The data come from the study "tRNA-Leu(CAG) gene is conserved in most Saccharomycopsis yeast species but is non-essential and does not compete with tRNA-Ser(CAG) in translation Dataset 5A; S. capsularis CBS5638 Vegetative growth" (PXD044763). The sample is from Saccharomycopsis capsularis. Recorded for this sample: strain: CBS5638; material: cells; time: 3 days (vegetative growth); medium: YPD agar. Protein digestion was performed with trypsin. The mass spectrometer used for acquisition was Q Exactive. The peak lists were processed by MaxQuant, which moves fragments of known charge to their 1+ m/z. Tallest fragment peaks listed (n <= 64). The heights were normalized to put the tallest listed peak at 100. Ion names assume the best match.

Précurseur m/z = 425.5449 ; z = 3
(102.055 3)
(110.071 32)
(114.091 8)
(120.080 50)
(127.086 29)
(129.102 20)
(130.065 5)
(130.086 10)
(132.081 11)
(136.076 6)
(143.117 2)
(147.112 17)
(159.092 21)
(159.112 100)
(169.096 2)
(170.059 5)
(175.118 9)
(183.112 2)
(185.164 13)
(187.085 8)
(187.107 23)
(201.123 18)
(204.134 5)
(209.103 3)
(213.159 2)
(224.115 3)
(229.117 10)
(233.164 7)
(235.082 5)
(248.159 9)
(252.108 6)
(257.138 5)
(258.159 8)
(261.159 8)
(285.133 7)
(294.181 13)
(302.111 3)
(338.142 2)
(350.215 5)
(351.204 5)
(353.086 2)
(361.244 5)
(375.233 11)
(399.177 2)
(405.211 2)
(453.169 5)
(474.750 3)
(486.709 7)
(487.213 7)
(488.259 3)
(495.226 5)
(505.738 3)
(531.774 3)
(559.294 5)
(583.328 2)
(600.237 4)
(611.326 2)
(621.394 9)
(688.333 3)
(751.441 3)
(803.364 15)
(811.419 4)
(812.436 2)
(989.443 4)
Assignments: 147.112 y1, 204.134 y2, 351.204 y3, 488.259 y4, 559.294 y5, 688.333 y6, 803.364 y7, 989.443 y8, 495.226 y8++, 187.107 b2, 129.102 y1-H2O, 130.086 y1-NH3, 486.709 y8-NH3++, 169.096 b2-H2O, 159.112 a2, 209.103 int AH, 257.138 int HF-CO, 285.133 int HF, 302.111 int WD, 338.142 int EAH, 453.169 int DEAH, 102.055 imm(E), 110.071 imm(H), 120.080 imm(F), 159.092 imm(W), 487.213 y8-NH3++ M+1
Top hit: SVVWDEAHFGK - very strong
Modifications: none
Molecular formula: C59H83N15O17
Calculated monoisotopic mass: 1273.6091 Da
Intensity explained: 59%
Bonds covered: 9 of 10
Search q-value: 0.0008
Protein match: Dolichyl-phosphate-mannose--protein mannosyltransferase (DASC09_044630, A0AAV5QSM7)
Measured neutral mass: 1273.613 Da
Stretches of unproven order: S1-V2